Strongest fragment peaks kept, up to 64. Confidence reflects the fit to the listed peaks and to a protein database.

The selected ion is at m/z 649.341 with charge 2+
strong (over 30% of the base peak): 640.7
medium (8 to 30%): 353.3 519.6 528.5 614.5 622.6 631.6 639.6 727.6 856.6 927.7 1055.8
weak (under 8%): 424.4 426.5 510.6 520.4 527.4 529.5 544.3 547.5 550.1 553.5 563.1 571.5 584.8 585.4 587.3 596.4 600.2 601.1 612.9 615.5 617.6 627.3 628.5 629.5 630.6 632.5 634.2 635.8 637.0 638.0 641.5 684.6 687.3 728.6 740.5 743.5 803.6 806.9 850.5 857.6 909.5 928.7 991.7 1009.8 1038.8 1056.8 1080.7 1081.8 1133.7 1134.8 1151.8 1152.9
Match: EIQAELSTHAAK
Estimated probability: 99%
Calculated monoisotopic mass: 1296.6674 Da
Bonds covered: 9 of 11
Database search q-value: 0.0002
Source protein: Uncharacterized protein (SELMODRAFT_425597, D8STM0)
Protein positions: 642-653
Protein's organism: Selaginella moellendorffii
Residues whose order the peaks leave open: E1-I2, A11-K12
Annotated peaks:
353.3  b3-18
424.4  b4-18
426.5  y4
519.6  y10-18^2+
527.4  y5
528.5  y10^2+
553.5  b5-18
571.5  b5
596.4  y6-18
614.5  y6
615.5  y6 isotope
640.7  p-18^2+
684.6  b6
727.6  y7
728.6  y7 isotope
743.5  a7
856.6  y8
857.6  y8 isotope
927.7  y9
928.7  y9 isotope
1009.8  b9
1055.8  y10
1056.8  y10 isotope
1080.7  b10
1081.8  b10 isotope
1133.7  b11-18

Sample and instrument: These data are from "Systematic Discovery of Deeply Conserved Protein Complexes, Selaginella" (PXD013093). The sample was obtained from Selaginella moellendorffii. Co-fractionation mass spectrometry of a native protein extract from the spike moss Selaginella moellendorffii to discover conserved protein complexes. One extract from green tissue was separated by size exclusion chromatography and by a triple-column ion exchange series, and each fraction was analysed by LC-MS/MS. Sample conditions: run type: fraction series; material: green tissue; extract: native protein extract, size exclusion chromatography; fraction: SEC fraction 05. Digestion protease: trypsin. Instrument = Orbitrap Fusion Lumos. MS2 resolution: low (0.5 m/z tolerance).